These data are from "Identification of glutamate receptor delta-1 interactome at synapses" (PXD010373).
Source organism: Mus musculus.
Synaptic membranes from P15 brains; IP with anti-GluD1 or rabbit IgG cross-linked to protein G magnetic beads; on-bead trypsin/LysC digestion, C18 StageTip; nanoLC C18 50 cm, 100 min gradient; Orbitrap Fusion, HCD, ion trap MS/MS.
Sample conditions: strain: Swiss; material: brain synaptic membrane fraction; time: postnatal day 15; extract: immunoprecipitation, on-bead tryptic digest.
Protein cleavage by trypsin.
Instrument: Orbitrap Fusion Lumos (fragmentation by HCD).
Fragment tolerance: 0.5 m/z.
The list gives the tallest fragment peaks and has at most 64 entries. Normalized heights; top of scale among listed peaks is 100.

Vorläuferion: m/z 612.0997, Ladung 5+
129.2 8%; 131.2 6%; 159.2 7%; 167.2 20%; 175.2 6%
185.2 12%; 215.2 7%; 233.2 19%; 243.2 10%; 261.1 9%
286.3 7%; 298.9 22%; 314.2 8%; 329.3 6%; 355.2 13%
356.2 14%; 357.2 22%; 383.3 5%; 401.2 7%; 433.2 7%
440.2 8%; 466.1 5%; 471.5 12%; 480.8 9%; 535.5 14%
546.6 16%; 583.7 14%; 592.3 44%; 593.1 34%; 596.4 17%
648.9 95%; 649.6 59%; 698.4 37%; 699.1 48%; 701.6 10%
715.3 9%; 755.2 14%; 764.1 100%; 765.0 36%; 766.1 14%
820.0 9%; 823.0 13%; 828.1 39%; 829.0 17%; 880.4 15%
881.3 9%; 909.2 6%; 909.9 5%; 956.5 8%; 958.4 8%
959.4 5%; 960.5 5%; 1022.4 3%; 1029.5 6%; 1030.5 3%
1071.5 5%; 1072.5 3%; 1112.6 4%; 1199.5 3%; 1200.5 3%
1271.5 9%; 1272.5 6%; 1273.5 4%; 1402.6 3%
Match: EMASGVNTRIDDLQMVLNQTEDHRQR (very high, 99%)
Modified residues: none
Molecular formula: C123H206N42O45S2
Theoretical neutral mass: 3055.4564 Da
Matched intensity: 49%
Backbone bonds with an ion: 13 of 25
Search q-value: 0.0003
From protein: V-type proton ATPase 116 kDa subunit a 1 (Atp6v0a1, Q9Z1G4)
Protein's organism: Mus musculus
Measured neutral mass: 3055.462 Da
Order taken from the database: E1-M2, G5-L13, T20-E21, H23-Q25
Fragment ions:
m/z 175.2: y1
m/z 233.2: a2
m/z 243.2: b2-18
m/z 261.1: b2
m/z 286.3: y2-17
m/z 298.9: y4^2+
m/z 314.2: b3-18
m/z 356.2: y5^2+
m/z 401.2: b4-18
m/z 471.5: y7^2+
m/z 535.5: y8^2+
m/z 592.3: y9^2+
m/z 596.4: y4
m/z 648.9: y10^2+
m/z 698.4: y11^2+
m/z 764.1: y12^2+
m/z 828.1: y13^2+
m/z 880.4: y22^3+
m/z 909.2: y23^3+
m/z 1271.5: b12-18
m/z 1402.6: b13